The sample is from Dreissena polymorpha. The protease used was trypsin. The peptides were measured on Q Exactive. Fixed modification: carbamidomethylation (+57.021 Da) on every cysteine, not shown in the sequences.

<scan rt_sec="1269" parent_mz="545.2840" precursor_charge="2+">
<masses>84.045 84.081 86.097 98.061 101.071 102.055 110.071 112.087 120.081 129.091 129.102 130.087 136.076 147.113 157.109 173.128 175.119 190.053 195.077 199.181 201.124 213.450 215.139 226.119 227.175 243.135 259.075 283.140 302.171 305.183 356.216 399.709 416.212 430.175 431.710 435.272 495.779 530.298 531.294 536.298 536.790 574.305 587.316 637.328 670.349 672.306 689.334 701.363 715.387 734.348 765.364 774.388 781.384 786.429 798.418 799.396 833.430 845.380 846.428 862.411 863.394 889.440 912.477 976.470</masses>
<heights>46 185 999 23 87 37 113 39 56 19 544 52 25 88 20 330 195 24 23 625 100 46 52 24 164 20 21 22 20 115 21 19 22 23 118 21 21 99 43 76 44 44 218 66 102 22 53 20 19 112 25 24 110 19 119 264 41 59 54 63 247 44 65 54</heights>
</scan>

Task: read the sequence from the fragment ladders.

In neutral form, the 2+ precursor at m/z 545.2840 has a mass of 1088.553 Da.

Beginning at water plus a proton (19.018), read the y ions from the C-terminus:
y1 147.113: +128.095 = K
y3 305.183: +158.070 = perhaps A + S, or G + T (order unknown)
y5 530.298: +225.115 = perhaps P + Q (order unknown)
y6 587.316: +57.018 = G
y7 734.348: +147.032 = M(+15.99)
y8 863.394: +129.046 = E
y9 976.470: +113.076 = L/I
Subtract the last y ion from the whole peptide (MH+): 113.09 = L/I

b series, N-terminal end first, starting from the mass of a proton (1.007):
b2 227.175: +226.168 = possibly L/I + L/I
b3 356.216: +129.041 = E

Result: LLEM(ox)G[225.115][158.070]K, incomplete where a mass is shown. L is written for L/I.

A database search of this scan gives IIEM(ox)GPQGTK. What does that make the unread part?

225.115: PQ, 225.111 by calculation
158.070: GT, 158.069 by calculation
Its calculated mass is 1088.554 Da, and the precursor gives 1088.553.

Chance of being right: 0.99
Fragment matches: 147.113 (y(1)), 305.183 (y(3)), 530.298 (y(5)), 587.316 (y(6)), 734.348 (y(7)), 863.394 (y(8)), 976.470 (y(9)), 227.175 (b(2)), 356.216 (b(3)), 129.102 (y(1)-18), 130.087 (y(1)-17), 416.212 (y(4)-17), 670.349 (y(7)-64), 799.396 (y(8)-64), 845.380 (y(8)-18), 912.477 (y(9)-64), 199.181 (a(2)), 215.139 (internal IE-28), 226.119 (internal PQ), 243.135 (internal IE), 283.140 (internal GPQ), 430.175 (internal M(ox)GPQ), 84.045 (imm. E-18), 84.081 (imm. K-17), 86.097 (imm. L/I), 101.071 (imm. Q), 102.055 (imm. E)